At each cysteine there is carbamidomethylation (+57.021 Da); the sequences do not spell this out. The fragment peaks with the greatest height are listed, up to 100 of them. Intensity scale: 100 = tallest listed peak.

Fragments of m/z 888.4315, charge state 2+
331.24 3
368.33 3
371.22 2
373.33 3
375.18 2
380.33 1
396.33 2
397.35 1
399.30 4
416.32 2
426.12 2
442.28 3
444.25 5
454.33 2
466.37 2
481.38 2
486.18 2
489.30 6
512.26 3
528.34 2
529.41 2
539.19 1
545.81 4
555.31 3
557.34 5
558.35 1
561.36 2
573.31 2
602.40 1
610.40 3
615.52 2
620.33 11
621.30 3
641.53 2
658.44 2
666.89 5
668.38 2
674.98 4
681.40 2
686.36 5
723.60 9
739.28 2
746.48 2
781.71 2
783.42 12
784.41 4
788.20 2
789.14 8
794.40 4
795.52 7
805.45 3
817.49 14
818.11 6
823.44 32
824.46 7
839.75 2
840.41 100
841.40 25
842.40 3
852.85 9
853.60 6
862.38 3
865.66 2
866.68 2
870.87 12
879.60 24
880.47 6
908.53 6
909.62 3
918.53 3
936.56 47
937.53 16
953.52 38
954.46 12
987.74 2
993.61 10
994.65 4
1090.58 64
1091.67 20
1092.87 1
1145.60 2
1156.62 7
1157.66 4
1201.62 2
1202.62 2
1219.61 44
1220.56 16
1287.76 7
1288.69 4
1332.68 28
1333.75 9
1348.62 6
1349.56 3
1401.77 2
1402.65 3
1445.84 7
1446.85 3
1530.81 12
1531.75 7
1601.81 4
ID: AAGMLLEHIGYMNEAR
Certainty: 0.99
Chemical formula: C76H122N22O23S2
Precursor mass error: -0.6 ppm
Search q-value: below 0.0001
Observed mass: 1774.848 Da
Explained peaks: {"840.41": "y7+", "1090.58": "y9+", "936.56": "b9+", "1219.61": "y10+", "953.52": "y8+", "823.44": "b8+", "1332.68": "y11+", "841.40": "y7+ 13C", "879.60": "p-H2O++", "1091.67": "y9+ 13C", "1220.56": "y10+ 13C", "937.53": "b9+ 13C", "817.49": "y14++", "783.42": "y6+", "954.46": "y8+ 13C", "1530.81": "b14+", "620.33": "y5+", "993.61": "b10+", "852.85": "y15++", "723.60": "y12++", "1333.75": "y11+ 13C", "1156.62": "b11+", "1445.84": "y12+", "824.46": "b8+ 13C", "1287.76": "b12+", "795.52": "a8+", "1531.75": "b14+ 13C", "908.53": "a9+", "489.30": "y4+", "444.25": "b5+", "686.36": "b7+", "557.34": "b6+", "666.89": "y11++", "994.65": "b10+ 13C", "1157.66": "b11+ 13C", "1601.81": "b15+", "545.81": "y9++", "784.41": "y6+ 13C", "1288.69": "b12+ 13C", "610.40": "y10++", "621.30": "y5+ 13C", "918.53": "b9-H2O+", "805.45": "b8-H2O+", "331.24": "b4+", "1446.85": "y12+ 13C", "658.44": "a7+", "668.38": "b7-H2O+", "1201.62": "y10-H2O+", "529.41": "a6+", "1401.77": "b13+", "416.32": "a5+", "558.35": "b6+ 13C"}

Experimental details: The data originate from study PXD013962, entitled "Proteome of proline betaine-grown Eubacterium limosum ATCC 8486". Source organism: Eubacterium limosum. Anaerobic cultures harvested at OD600 0.45; cryogrinding, RIPA and urea/thiourea lysis, TCA precipitation, trypsin digestion; 2D LC (high-pH C18, 8 fractions, then low-pH C18) on Orbitrap Fusion with CID/ETD ion-trap MS2. The digestion used trypsin. The mass spectrometer was Orbitrap Fusion. Low-resolution MS/MS; allow 0.5 m/z on fragment masses.